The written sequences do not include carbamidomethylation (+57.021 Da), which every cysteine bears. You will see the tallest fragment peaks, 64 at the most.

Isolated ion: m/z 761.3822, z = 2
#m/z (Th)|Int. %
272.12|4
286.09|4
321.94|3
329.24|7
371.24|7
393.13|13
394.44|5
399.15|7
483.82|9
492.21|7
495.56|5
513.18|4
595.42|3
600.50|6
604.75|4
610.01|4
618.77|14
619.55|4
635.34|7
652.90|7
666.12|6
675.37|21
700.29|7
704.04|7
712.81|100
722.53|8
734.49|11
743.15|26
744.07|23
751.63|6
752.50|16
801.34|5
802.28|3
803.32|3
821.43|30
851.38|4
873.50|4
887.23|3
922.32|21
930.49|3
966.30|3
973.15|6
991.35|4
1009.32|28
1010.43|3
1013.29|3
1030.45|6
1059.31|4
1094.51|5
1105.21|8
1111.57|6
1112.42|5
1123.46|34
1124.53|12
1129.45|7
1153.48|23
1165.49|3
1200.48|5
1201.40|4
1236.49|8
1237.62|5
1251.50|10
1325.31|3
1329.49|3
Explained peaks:
- 321.94: y2 +M(ox)R
- 393.13: y3 +A
- 492.21: y4 +V
- 635.34: y5 +E(me)
- 821.43: y7 +GE
- 922.32: y8 +T
- 1009.32: y9 +S
- 1123.46: y10 +N
- 1236.49: y11 +I
- 618.77: y11++
- 675.37: y12++ +L
- 286.09: b3 +TAL
- 399.15: b4 +I
- 513.18: b5 +N
- 1030.45: b10
- 1129.45: b11 +V
- 1200.48: b12 +A
- 803.32: y7-H2O
- 991.35: y9-H2O
- 1111.57: b11-H2O
- 1329.49: b13-H2O
- 371.24: a4
- 752.50: prec-H2O++
- 1010.43: y9 M+1
- 1124.53: y10 M+1
- 1201.40: b12 M+1
- 1237.62: y11 M+1
Ranking:
#1 TALINSTGEE(me)VAM(ox)R, good, 85%
#2 something unlisted, speculative, 15%
Formula: C62H108N18O24S; Theoretical neutral mass: 1520.7505 Da; Precursor error: -0.4 ppm; Bonds covered: 10 of 13; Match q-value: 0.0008; Protein match: Prelamin-A/C (LMNA, P02545); Position in protein: 528-541

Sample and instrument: In terms of species, the sample is from Homo sapiens. Recorded for this sample: strain: MCF-7; material: cells; extract: immunoprecipitate, in-gel trypsin digest. Digestion was done with trypsin. Fragment m/z values are accurate only to about 0.5.